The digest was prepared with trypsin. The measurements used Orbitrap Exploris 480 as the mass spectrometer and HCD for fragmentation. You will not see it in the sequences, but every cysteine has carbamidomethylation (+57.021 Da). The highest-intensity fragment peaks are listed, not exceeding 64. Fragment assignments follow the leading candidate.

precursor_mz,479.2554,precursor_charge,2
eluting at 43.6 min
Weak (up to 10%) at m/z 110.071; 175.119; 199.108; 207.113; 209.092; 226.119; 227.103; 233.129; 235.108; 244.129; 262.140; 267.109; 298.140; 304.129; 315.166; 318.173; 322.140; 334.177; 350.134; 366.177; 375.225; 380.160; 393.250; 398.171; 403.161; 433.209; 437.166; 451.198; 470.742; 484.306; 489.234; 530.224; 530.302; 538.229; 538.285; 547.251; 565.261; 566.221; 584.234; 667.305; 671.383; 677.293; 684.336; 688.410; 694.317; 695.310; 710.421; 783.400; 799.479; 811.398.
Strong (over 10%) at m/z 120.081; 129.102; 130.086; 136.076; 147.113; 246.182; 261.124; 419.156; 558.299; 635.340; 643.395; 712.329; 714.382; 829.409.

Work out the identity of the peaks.
147.113: y1 +K | 246.182: y2 +V | 393.250: y3 +F | 714.382: y6 +AYS | 829.409: y7 +D | 244.129: b2 +KD | 315.166: b3 +A | 565.261: b5 +YS | 712.329: b6 +F | 811.398: b7 +V | 129.102: y1-H2O | 130.086: y1-NH3 | 226.119: b2-H2O | 227.103: b2-NH3 | 298.140: b3-NH3 | 547.251: b5-H2O | 694.317: b6-H2O | 695.310: b6-NH3 | 684.336: a6 | 783.400: a7 | 470.742: prec-NH3^2 | 207.113: int. AY-CO | 235.108: int. AY | 304.129: int. AYS-H2O | 322.140: int. AYS | 334.177: int. SFV | 350.134: int. DAY | 380.160: int. YSF-H2O | 398.171: int. YSF | 437.166: int. DAYS | 120.081: immonium F | 136.076: immonium Y

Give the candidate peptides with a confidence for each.
KDAYSFVK
P(correct): 99%
Close rivals: none in contention
Probably mixed in: SRVTNIKPYIDK, charge 3, m/z 478.61; its peaks: 262.140: y2 | 375.225: y3 | 538.285: y4 | 558.299: b5 | 635.340: y5 | 671.383: b6 | 799.479: b7